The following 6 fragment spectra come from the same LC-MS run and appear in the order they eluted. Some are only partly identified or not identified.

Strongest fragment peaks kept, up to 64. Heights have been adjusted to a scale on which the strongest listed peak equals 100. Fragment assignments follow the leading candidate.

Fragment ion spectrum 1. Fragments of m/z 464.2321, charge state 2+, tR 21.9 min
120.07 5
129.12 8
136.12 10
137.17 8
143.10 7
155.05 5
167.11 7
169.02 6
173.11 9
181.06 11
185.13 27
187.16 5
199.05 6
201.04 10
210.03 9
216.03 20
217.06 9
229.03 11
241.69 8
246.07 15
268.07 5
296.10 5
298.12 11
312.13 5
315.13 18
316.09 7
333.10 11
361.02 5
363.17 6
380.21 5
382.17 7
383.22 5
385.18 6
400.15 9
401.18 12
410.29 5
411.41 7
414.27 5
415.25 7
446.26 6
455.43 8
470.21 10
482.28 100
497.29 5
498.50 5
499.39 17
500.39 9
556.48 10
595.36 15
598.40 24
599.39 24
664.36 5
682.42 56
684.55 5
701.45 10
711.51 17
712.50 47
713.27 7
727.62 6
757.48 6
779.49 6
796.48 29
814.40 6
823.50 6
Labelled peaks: 167.11 -> y1-H2O, 185.13 -> y1, 229.03 -> b2-NH3, 241.69 -> y4 2+, 246.07 -> b2, 296.10 -> y2-H2O, 298.12 -> y5 2+, 315.13 -> b3-H2O, 333.10 -> b3, 385.18 -> y3, 446.26 -> b4, 482.28 -> y4, 595.36 -> y5, 664.36 -> y6-H2O, 682.42 -> y6, 779.49 -> y7-NH3, 796.48 -> y7
Likeliest peptide: MNSLPAER(+10.01) 99%
Precursor mass error: -2.4 ppm
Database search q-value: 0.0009
Organism: Homo sapiens
Order not shown by the fragments: A6-E7

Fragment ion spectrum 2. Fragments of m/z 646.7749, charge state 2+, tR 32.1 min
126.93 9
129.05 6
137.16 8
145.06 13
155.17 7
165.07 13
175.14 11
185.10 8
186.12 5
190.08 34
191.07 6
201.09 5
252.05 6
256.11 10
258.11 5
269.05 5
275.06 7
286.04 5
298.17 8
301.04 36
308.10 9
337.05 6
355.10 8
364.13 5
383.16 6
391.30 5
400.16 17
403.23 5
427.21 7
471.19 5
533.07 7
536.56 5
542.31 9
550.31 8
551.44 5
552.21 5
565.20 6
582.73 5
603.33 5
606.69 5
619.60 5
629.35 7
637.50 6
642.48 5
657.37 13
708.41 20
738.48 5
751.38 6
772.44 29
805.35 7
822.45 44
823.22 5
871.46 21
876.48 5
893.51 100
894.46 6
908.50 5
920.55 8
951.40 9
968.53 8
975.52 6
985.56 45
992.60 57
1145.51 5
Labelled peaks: 185.10 -> y1, 298.17 -> y2, 308.10 -> b2, 427.21 -> y3, 542.31 -> y4, 657.37 -> y5, 751.38 -> b6, 772.44 -> y6, 871.46 -> y7, 968.53 -> y8-NH3, 985.56 -> y8, 1145.51 -> y9
Likeliest peptide: FC(+57.02)NVDDDELR(+10.01) 99%
Precursor mass error: -2.0 ppm
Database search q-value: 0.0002
Organism: Homo sapiens
Order not shown by the fragments: none

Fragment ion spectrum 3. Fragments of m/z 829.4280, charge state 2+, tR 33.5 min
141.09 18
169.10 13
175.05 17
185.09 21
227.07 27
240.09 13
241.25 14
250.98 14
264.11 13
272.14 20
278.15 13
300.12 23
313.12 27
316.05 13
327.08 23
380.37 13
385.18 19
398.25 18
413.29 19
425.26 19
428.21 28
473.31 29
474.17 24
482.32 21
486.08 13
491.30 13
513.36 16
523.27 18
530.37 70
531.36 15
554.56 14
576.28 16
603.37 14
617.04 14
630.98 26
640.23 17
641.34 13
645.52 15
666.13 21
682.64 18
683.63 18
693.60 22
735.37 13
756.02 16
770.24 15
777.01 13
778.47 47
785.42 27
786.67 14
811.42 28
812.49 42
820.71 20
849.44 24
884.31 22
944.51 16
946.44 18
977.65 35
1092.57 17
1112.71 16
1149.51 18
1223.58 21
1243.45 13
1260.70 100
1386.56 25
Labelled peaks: 141.09 -> b2-H2O, 185.09 -> y1, 327.08 -> b4, 385.18 -> y3, 398.25 -> b5, 482.32 -> y4, 630.98 -> y13 2+, 778.47 -> y7, 820.71 -> p-H2O 2+, 849.44 -> y8, 977.65 -> y10, 1092.57 -> y11, 1260.70 -> y13
Likeliest peptide: ASPAAPADGAAPAQPSIR(+10.01) 99%
Precursor mass error: -2.7 ppm
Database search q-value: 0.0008
Organism: Homo sapiens
Order not shown by the fragments: A1-A4, P6-A7, G9-A10, P12-Q14, S16-I17

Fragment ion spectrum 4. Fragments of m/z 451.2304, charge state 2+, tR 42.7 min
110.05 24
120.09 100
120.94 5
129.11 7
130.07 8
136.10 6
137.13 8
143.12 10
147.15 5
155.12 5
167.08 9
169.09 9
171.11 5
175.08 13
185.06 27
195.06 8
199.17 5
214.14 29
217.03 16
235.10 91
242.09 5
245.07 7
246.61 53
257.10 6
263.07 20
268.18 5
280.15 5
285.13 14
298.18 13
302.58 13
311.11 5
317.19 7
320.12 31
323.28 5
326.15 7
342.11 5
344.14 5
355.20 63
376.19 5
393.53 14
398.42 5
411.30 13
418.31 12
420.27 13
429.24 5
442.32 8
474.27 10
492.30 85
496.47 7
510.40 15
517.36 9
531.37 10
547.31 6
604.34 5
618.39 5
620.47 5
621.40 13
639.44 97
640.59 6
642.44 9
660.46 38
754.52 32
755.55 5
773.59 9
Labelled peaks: 110.05 -> immonium H, 120.09 -> immonium F, 167.08 -> y1-H2O, 185.06 -> y1, 235.10 -> a2, 245.07 -> b2-H2O, 246.61 -> y4 2+, 263.07 -> b2, 280.15 -> y2-H2O, 298.18 -> y2, 302.58 -> b5 2+, 320.12 -> y5 2+, 355.20 -> y3, 442.32 -> p-H2O 2+, 474.27 -> y4-H2O, 492.30 -> y4, 547.31 -> b4, 604.34 -> b5, 639.44 -> y5, 640.59 -> y5 M+1
Likeliest peptide: DFFHGLR(+10.01) 99%
Precursor mass error: -2.1 ppm
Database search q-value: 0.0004
Organism: Homo sapiens
Order not shown by the fragments: D1-F2

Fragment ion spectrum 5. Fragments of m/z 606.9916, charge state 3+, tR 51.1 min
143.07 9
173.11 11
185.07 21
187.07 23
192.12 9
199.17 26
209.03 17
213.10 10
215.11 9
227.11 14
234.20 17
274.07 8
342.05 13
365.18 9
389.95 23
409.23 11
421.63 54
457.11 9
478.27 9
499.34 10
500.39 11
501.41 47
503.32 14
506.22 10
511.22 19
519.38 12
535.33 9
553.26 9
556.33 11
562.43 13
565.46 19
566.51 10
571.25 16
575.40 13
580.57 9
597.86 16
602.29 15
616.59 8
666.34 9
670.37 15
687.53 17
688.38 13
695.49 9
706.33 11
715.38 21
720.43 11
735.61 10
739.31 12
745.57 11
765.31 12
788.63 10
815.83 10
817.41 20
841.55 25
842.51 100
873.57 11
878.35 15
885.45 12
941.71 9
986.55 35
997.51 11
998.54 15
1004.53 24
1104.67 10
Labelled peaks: 213.10 -> b2, 421.63 -> y7 2+, 501.41 -> y4, 602.29 -> b6, 695.49 -> y12 2+, 715.38 -> b7, 745.57 -> y6, 842.51 -> y7, 878.35 -> b8, 941.71 -> y8, 1104.67 -> y9
Likeliest peptide: VLC(+57.02)GGDIYVPEDPK(+8.01)LK(+8.01) 99%
Precursor mass error: -2.1 ppm
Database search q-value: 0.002
Organism: Homo sapiens
Order not shown by the fragments: V1-L2, C3-G4, G5-D6, E11-D12, P13-K16

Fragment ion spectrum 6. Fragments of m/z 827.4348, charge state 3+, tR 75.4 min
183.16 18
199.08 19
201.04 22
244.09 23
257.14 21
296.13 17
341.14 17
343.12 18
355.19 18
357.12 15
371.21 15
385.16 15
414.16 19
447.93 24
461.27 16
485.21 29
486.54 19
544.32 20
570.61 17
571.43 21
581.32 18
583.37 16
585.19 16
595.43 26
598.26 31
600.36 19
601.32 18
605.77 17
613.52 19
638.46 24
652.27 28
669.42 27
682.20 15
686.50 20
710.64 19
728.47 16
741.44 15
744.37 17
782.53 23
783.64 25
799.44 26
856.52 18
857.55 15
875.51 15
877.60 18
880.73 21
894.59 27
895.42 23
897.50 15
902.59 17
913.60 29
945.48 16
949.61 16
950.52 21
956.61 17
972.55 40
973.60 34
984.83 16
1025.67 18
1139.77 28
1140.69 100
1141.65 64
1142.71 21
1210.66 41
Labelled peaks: 244.09 -> y2, 257.14 -> a2, 357.12 -> y3, 414.16 -> b3, 485.21 -> b4, 571.43 -> y5, 581.32 -> b5-NH3, 598.26 -> b5, 605.77 -> y11 2+, 669.42 -> b6, 686.50 -> y6, 782.53 -> b7, 856.52 -> y8, 897.50 -> b8, 1210.66 -> y11
Likeliest peptide: (+57.02)-NLEALALDLMEPEQAVDLTLPK 65%

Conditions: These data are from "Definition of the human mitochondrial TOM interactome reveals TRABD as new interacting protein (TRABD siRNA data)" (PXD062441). Sample from Homo sapiens. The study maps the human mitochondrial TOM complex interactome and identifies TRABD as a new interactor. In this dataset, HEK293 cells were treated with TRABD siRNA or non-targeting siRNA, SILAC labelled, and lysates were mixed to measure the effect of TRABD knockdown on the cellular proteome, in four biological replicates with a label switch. SILAC-labelled HEK293 Flp-In T-REx cells, siRNA knockdown for 72 h, equal lysate amounts mixed, urea lysis, reduction/alkylation, tryptic in-solution digestion; Vanquish Neo UHPLC coupled to Orbitrap Ascend Tribrid. The sample: strain: HEK293 Flp-In T-REx; material: whole cell lysate; medium: SILAC DMEM high glucose with 10% dialyzed FBS; time: 72 h after siRNA transfection; silac mix: TRABD siRNA versus non-targeting siRNA. Proteolytic enzyme: trypsin. Spectra from Orbitrap Ascend, fragmentation method HCD. Expect fragment mass errors of up to 0.5 m/z.